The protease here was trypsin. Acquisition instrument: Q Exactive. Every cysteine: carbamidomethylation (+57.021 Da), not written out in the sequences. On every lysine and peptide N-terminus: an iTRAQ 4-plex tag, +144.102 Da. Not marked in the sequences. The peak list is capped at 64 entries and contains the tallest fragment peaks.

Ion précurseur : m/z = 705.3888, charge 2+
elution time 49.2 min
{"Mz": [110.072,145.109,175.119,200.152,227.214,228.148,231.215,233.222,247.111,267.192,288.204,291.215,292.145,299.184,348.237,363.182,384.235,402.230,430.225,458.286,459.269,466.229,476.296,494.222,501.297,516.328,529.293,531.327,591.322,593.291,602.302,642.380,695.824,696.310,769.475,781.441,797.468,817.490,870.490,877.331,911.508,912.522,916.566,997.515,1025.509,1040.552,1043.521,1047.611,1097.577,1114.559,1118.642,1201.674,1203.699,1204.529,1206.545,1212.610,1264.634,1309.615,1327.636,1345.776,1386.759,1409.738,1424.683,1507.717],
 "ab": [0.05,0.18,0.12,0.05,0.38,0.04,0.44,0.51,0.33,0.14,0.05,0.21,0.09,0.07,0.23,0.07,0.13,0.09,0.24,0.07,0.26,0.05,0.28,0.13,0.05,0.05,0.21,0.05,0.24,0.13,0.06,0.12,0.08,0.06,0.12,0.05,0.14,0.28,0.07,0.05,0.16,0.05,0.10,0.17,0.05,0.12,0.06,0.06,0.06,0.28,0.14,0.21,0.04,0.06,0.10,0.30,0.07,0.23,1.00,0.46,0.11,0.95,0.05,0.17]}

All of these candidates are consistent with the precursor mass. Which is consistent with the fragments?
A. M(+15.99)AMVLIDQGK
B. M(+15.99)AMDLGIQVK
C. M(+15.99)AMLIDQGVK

Candidate A: M(+15.99)AMVLIDQGK. The matched b and y ions number 11 for A, 7 for B and 7 for C.

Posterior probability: 99%
Labelled peaks: 817.490 y6, 476.296 y3, 459.269 y3-NH3, 591.322 y4, 430.225 b3-CH4SO, 348.237 y2, 291.215 y1, 529.293 b4-CH4SO, 145.109 cleaved tag, 1118.642 y9, 494.222 b3, 593.291 b4, 642.380 b5-CH4SO, 916.566 y7, 292.145 b1, 363.182 b2, 458.286 y3-H2O, 299.184 b2-CH4SO, 870.490 b7-CH4SO, 466.229 a3